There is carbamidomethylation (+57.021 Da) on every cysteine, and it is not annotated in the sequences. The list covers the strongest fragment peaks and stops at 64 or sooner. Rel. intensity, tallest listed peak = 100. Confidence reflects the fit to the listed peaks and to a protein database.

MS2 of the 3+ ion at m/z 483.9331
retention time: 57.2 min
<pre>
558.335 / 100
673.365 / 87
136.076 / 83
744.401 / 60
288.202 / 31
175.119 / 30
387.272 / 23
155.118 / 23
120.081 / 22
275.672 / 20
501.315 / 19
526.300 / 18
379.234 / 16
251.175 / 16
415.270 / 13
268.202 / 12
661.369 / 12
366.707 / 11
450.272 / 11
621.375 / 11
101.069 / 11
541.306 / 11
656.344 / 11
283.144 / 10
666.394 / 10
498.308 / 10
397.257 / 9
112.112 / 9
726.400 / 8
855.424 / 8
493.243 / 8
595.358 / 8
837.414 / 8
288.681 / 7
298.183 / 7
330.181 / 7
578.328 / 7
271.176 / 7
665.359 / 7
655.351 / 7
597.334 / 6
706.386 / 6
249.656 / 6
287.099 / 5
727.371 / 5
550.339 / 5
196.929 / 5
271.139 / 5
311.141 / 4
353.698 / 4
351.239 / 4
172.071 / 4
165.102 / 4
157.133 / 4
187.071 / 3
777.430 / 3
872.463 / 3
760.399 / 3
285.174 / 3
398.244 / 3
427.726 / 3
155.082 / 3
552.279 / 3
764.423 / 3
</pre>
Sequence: [+26.0157]-IKFYQADGNVLR, probability 0.85
Precursor mass error: -0.1 ppm
Explained intensity: 71%
Bond coverage: 10 of 11
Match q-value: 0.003
From protein: Fruit body lectin homologue (tap1, Q50IV4)
Position in protein: 126-137
Measured neutral mass: 1448.777 Da
Order not fixed by the main ion series: I1-K2
Annotation: 101.069 [immonium Q]; 112.112 [a_1]; 120.081 [immonium F]; 136.076 [immonium Y]; 172.071 [int GN]; 175.119 [y_1]; 187.071 [int AD]; 251.175 [b_2-NH3]; 268.202 [b_2]; 271.139 [int GNV]; 271.176 [y_2-NH3]; 283.144 [int FY-CO]; 287.099 [int DGN]; 288.202 [y_2]; 311.141 [int FY]; 353.698 [b_5 2+]; 387.272 [y_3]; 397.257 [b_3-H2O]; 398.244 [b_3-NH3]; 415.270 [b_3]; 427.726 [y_8-H2O 2+]; 501.315 [y_4]; 541.306 [y_5-NH3]; 550.339 [a_4]; 558.335 [y_5]; 578.328 [b_4]; 655.351 [y_6-H2O]; 673.365 [y_6]; 706.386 [b_5]; 727.371 [y_7-NH3]; 744.401 [y_7]; 760.399 [b_6-NH3]; 777.430 [b_6]; 855.424 [y_8-NH3]; 872.463 [y_8]

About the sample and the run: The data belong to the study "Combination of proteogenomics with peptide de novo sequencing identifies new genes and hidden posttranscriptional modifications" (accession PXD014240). Sample: Sordaria macrospora. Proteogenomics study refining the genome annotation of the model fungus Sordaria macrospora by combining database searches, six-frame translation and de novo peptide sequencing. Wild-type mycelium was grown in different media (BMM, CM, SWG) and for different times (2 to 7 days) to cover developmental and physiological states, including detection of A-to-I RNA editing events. Sample details: strain: R19027 (wild type); genotype: wild type; genome: PRJNA391581; material: mycelium; time: 7 days; medium: BMM liquid medium; method: trypsin digestion, pH 8. Proteins were subjected to digestion with trypsin.